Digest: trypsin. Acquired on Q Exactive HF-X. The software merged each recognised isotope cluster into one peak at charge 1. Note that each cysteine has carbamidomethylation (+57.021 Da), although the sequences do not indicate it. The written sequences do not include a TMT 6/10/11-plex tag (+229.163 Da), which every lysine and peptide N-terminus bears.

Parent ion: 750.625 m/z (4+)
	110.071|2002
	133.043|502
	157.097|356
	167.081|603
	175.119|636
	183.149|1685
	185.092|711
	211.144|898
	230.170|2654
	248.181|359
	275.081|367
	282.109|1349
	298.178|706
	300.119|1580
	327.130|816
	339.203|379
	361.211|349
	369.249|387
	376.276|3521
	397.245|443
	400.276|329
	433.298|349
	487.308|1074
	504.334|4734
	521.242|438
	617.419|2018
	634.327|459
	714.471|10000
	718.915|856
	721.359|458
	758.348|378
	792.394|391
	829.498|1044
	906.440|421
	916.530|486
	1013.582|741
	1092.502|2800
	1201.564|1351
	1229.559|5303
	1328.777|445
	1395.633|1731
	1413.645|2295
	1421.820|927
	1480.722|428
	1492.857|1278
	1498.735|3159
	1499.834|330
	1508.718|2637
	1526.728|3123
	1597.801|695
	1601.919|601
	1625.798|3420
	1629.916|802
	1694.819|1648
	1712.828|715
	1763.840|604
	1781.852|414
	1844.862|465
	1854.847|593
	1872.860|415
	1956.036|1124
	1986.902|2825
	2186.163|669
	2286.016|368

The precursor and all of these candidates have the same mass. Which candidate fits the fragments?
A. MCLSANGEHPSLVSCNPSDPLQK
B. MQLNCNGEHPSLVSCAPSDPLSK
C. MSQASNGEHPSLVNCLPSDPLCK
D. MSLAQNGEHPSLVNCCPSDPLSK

Best fit: A

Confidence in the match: 99%
Matched peaks: 110.071 is Imm-H, 133.043 is Imm-C(cam), 157.097 is internal-PS-28, 167.081 is internal-PS-18, 183.149 is internal-PL-28, 185.092 is internal-PS, 211.144 is internal-PL, 230.170 is intact tag, 275.081 is internal-CN, 282.109 is internal-PSD-18, 298.178 is internal-PSL, 300.119 is internal-PSD, 339.203 is internal-PLQ, 361.211 is b1, 376.276 is y1, 397.245 is internal-PSLV, 487.308 is y2-17, 504.334 is y2, 521.242 is b2, 617.419 is y3, 634.327 is b3, 714.471 is y4, 721.359 is b4, 792.394 is b5, 829.498 is y5, 906.440 is b6, 916.530 is y6, 1013.582 is y7, 1092.502 is b8, 1201.564 is a9, 1229.559 is b9, 1395.633 is b11-18, 1413.645 is b11, 1498.735 is a12, 1508.718 is b12-18, 1526.728 is b12, 1597.801 is a13, 1625.798 is b13, 1694.819 is b14-18, 1712.828 is b14, 1844.862 is a15, 1854.847 is b15-18, 1872.860 is b15, 1986.902 is b16, 2286.016 is b19